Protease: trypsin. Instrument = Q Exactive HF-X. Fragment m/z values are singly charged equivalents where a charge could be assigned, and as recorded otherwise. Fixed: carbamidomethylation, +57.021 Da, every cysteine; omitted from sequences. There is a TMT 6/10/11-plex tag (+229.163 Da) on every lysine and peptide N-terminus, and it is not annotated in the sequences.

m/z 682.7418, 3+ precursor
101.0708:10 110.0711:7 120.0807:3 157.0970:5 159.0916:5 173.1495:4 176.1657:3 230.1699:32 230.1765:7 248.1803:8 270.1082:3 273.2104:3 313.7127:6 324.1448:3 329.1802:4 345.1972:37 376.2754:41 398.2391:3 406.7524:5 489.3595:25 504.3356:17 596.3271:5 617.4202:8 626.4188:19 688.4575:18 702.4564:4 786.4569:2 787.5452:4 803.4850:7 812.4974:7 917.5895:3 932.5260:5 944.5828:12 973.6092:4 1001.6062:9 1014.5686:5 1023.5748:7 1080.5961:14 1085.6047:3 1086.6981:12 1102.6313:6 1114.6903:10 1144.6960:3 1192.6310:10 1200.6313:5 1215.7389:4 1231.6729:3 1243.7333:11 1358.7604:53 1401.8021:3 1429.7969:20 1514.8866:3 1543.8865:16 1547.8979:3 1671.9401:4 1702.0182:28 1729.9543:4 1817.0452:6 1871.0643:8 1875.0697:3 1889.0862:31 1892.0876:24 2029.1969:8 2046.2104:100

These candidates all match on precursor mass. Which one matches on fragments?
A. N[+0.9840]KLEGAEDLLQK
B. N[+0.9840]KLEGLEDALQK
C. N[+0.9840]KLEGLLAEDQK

It is B, N[+0.9840]KLEGLEDALQK.

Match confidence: very high, 99%
Ion assignments:
| m/z | ion |
|---|---|
| 101.0708 | imm. Q |
| 230.1699 | whole tag |
| 345.1972 | b1 |
| 376.2754 | y1 |
| 504.3356 | y2 |
| 617.4202 | y3 |
| 688.4575 | y4 |
| 702.4564 | b2 |
| 786.4569 | y5-NH3 |
| 787.5452 | a3 |
| 803.4850 | y5 |
| 932.5260 | y6 |
| 944.5828 | b4 |
| 973.6092 | a5 |
| 1001.6062 | b5 |
| 1085.6047 | y8-NH3 |
| 1086.6981 | a6 |
| 1102.6313 | y8 |
| 1114.6903 | b6 |
| 1215.7389 | a7 |
| 1231.6729 | y9 |
| 1243.7333 | b7 |
| 1358.7604 | b8 |
| 1401.8021 | a9 |
| 1429.7969 | b9 |
| 1702.0182 | y11 |
| 2046.2104 | precursor |